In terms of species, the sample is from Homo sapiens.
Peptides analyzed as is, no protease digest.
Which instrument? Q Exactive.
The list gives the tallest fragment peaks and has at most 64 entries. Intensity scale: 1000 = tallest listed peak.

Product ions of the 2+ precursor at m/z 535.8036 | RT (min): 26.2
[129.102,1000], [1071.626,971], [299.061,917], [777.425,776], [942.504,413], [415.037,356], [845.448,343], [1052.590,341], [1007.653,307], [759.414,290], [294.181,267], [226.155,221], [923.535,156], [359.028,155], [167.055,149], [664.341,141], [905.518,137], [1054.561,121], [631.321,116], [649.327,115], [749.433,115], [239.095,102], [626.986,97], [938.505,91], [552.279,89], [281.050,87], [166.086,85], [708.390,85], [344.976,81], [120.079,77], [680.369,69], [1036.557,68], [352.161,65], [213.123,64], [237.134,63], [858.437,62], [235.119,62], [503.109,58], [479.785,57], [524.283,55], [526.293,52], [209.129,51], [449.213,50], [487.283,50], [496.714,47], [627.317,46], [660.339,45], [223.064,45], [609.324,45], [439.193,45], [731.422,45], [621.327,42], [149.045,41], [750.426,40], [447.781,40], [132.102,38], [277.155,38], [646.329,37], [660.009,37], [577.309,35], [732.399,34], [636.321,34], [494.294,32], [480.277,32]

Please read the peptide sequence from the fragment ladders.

At charge 2+, a precursor m/z of 535.8036 gives a neutral mass of 1069.593 Da.

We read the y series from the C-terminus, starting from water plus a proton (19.018):
y1 166.086: +147.068 = F
y2 294.181: +128.095 = K
y4 494.294: +200.113 = a gap that could be L/I + S, or T + V
y5 609.324: +115.030 = D
y6 708.390: +99.066 = V
y7 845.448: +137.058 = H
y8 942.504: +97.056 = P
Last y ion to MH+: 128.10 = K

From the N-terminus, the b series, with one proton (1.007) as its origin:
b2 226.155: +225.148 = a gap that could be K + P
b(n) 577.309: +351.154 = an unresolved gap
b(n) 664.341: +87.032 = S
b(n) 777.425: +113.084 = L/I
b(n) 905.518: +128.093 = K
Spacing between the final b ion and MH+ minus water: 147.07 = F

Peptide: KPHVDSIKF | calculated mass: 1069.592 Da. These steps cannot tell L from I.

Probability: 99%
Peaks accounted for:
mz,ion
166.086,y1
294.181,y2
494.294,y4
609.324,y5
708.390,y6
845.448,y7
942.504,y8
226.155,b2
577.309,b5
664.341,b6
777.425,b7
905.518,b8
277.155,y2-NH3
209.129,b2-NH3
646.329,b6-H2O
759.414,b7-H2O
749.433,a7
352.161,internal HVD
439.193,internal HVDS
449.213,internal PHVD
649.327,internal PHVDSI
120.079,imm F